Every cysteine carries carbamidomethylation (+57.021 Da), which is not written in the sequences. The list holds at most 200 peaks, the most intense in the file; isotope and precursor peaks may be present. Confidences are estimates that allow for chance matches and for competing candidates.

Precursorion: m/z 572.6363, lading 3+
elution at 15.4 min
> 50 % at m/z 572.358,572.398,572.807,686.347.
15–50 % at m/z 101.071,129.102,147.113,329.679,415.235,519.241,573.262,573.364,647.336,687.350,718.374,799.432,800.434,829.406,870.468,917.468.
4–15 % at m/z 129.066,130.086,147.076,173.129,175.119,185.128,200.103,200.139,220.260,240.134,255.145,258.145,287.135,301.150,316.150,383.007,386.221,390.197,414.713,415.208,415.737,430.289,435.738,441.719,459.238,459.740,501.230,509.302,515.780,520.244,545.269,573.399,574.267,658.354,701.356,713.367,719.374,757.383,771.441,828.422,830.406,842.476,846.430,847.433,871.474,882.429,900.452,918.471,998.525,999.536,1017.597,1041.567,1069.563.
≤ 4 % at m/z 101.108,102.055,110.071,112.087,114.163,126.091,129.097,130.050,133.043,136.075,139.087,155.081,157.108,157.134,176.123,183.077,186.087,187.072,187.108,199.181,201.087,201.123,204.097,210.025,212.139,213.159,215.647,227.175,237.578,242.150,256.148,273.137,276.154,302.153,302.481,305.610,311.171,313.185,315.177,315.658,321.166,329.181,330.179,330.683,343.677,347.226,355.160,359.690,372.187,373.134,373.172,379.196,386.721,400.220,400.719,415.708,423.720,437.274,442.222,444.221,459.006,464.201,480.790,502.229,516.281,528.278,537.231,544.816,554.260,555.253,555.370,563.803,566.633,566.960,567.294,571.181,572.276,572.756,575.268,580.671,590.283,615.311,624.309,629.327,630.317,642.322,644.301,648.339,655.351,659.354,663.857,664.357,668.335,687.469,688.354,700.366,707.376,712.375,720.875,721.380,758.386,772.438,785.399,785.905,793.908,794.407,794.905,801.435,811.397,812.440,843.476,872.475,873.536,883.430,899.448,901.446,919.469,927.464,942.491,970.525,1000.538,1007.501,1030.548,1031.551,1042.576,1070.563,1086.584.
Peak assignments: y1 +K at 147.113 | y2 +E at 276.154 | y3 +N at 390.197 | y4 +E at 519.241 | y5 +K at 647.336 | y6 +A at 718.374 | y6²⁺ at 359.690 | y7 +Q at 846.430 | y7²⁺ at 423.720 | y8 +A at 917.468 | y8²⁺ at 459.238 | y9 +L at 1030.548 | y9²⁺ at 515.780 | b3 +ASR at 315.177 | b4 +E at 444.221 | b5²⁺ +E at 287.135 | b6 +I at 686.347 | b6²⁺ at 343.677 | b7 +L at 799.432 | b7²⁺ at 400.220 | b8 +A at 870.468 | b8²⁺ at 435.738 | b9 +Q at 998.525 | b10 +A at 1069.563 | b12²⁺ +KE at 663.857 | b13²⁺ +N at 720.875 | b14²⁺ +E at 785.399 | y1-H2O at 129.102 | y1-NH3 at 130.086 | y2-H2O at 258.145 | y3-H2O at 372.187 | y3-NH3 at 373.172 | y4-H2O at 501.230 | y5-H2O at 629.327 | y5-NH3²⁺ at 315.658 | y6-H2O at 700.366 | y7-H2O at 828.422 | y7-NH3 at 829.406 | y7-H2O²⁺ at 414.713 | y7-NH3²⁺ at 415.208 | y10-NH3²⁺ at 563.803 | b5-H2O at 555.253 | b6-H2O at 668.335 | a6 at 658.354 | a7 at 771.441 | a8 at 842.476 | a9 at 970.525 | a10 at 1041.567 | parent-H2O³⁺ at 566.633 | parent-NH3³⁺ at 566.960 | int LA-CO at 157.134 | int LA at 185.128 | int IL-CO at 199.181 | int AQ at 200.103 | int AK at 200.139 | int IL at 227.175 | int AKE-H2O at 311.171 | int LAQ at 313.185 | int AKE at 329.181 | int ENE at 373.134 | int SREE at 502.229 | int REEI at 528.278 | imm(Q) at 101.071 | imm(K) at 101.108 | imm(E) at 102.055 | imm(R-NH3) at 112.087 | b7²⁺ M+1 at 400.719 | y7-NH3²⁺ M+1 at 415.708 | y8²⁺ M+1 at 459.740 | y9²⁺ M+1 at 516.281 | y4 M+1 at 520.244 | parent-NH3³⁺ M+1 at 567.294 | y5 M+1 at 648.339 | a6 M+1 at 659.354 | b12²⁺ M+1 at 664.357 | b6 M+1 at 687.350 | b6 M+2 at 688.354 | y6 M+1 at 719.374 | b13²⁺ M+1 at 721.380 | a7 M+1 at 772.438 | b14²⁺ M+1 at 785.905 | b7 M+1 at 800.434 | b7 M+2 at 801.435 | y7-NH3 M+1 at 830.406 | a8 M+1 at 843.476 | y7 M+1 at 847.433 | b8 M+1 at 871.474 | b8 M+2 at 872.475 | y8 M+1 at 918.471 | y8 M+2 at 919.469 | b9 M+1 at 999.536 | b9 M+2 at 1000.538 | y9 M+1 at 1031.551 | a10 M+1 at 1042.576 | b10 M+1 at 1070.563
Sequences that fit:
1. ASREEILAQAKENEK (near certain)
Mods: none | Formula: C71H122N22O27 | Matched intensity: 53% | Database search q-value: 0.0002 | From protein: Myosin-9 (MYH9, P35579) | Observed mass: 1714.887 Da | Order not shown by the fragments: A1-R3

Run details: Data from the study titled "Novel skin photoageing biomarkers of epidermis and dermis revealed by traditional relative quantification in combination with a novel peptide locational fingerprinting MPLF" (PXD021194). The sample material stems from Homo sapiens. Digestion enzyme: trypsin. Tandem mass spectra were obtained on Q Exactive.